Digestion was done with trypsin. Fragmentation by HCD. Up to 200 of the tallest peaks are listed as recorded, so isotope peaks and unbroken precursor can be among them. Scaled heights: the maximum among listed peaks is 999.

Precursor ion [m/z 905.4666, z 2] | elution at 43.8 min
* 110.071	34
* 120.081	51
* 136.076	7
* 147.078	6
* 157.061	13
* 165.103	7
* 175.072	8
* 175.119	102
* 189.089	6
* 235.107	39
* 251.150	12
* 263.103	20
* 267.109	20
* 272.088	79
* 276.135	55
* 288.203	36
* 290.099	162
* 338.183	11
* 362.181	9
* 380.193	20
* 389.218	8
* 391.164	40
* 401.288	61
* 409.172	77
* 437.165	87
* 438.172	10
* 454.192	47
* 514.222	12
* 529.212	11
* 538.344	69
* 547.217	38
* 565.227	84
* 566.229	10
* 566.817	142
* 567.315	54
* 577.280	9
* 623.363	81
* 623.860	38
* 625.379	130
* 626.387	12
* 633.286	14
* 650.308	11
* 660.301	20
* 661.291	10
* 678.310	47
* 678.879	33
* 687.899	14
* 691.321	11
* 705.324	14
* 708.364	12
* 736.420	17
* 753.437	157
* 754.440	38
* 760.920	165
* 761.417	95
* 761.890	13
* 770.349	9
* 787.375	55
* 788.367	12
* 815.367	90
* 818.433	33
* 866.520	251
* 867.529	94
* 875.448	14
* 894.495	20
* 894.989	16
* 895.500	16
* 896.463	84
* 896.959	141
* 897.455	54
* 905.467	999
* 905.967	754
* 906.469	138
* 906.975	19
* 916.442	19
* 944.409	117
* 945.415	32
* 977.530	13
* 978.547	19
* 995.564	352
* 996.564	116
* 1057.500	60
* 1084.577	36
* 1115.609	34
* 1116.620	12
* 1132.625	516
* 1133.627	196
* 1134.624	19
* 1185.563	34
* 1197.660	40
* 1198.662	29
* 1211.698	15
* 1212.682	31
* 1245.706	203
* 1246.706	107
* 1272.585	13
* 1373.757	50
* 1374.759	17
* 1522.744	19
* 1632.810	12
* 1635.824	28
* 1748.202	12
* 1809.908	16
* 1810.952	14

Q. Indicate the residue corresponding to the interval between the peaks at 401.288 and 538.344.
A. The gap is 137.056, which matches histidine (H), residue mass 137.059.

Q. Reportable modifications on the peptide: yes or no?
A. No reportable modification.

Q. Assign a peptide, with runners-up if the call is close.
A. SSDFQLHELQSHLLR [confident]

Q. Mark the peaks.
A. 110.071: Imm-H, 120.081: Imm-F, 147.078: a2, 157.061: b2-H2O, 175.072: b2, 175.119: y1, 235.107: internal DF-CO, 251.150: internal LH, 263.103: internal DF, 267.109: internal HE, 272.088: b3-H2O, 276.135: internal FQ, 288.203: y2, 290.099: b3, 338.183: internal SHL, 362.181: internal LHE-H2O, 380.193: internal LHE, 389.218: internal FQL, 391.164: internal DFQ, 401.288: y3, 409.172: a4, 437.165: b4, 438.172: b4 13C, 538.344: y4, 547.217: b5-H2O, 565.227: b5, 566.229: b5 13C, 566.817: y9++, 567.315: y9++ 13C, 623.363: y10++, 623.860: y10++ 13C, 625.379: y5, 626.387: y5 13C, 660.301: b6-H2O, 661.291: b6-NH3, 678.310: b6, 678.879: y11-NH3++, 705.324: b12++, 736.420: y6-NH3, 753.437: y6, 754.440: y6 13C, 760.920: y12++, 761.417: y12++ 13C, 787.375: a7, 815.367: b7, 818.433: y13++, 866.520: y7, 867.529: y7 13C, 896.463: parent-H2O++, 896.959: parent-NH3++, 897.455: parent-NH3++ 13C, 905.467: parent++, 905.967: parent++ 13C, 906.469: parent++ 13C2, 906.975: parent++ 13C3, 944.409: b8, 945.415: b8 13C, 978.547: y8-NH3, 995.564: y8, 996.564: y8 13C, 1057.500: b9, 1115.609: y9-NH3, 1116.620: y9-NH3 13C, 1132.625: y9, 1133.627: y9 13C, 1134.624: y9 13C2, 1185.563: b10, 1245.706: y10, 1246.706: y10 13C, 1272.585: b11, 1373.757: y11, 1374.759: y11 13C, 1522.744: b13, 1635.824: b14

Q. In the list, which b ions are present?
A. b2, b3, b4, b5, b6, b7, b8, b9, b10, b11, b12, b13 and b14.

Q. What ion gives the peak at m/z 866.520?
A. Ion y7 is the peak at m/z 866.520: the last 7 residues (LQSHLLR), charge 1+.

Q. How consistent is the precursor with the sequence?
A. With a calculated m/z of 905.4657, the error comes to +0.9 ppm.

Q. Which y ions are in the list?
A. y1, y2, y3, y4, y5, y6, y7, y8, y9, y10, y11, y12 and y13.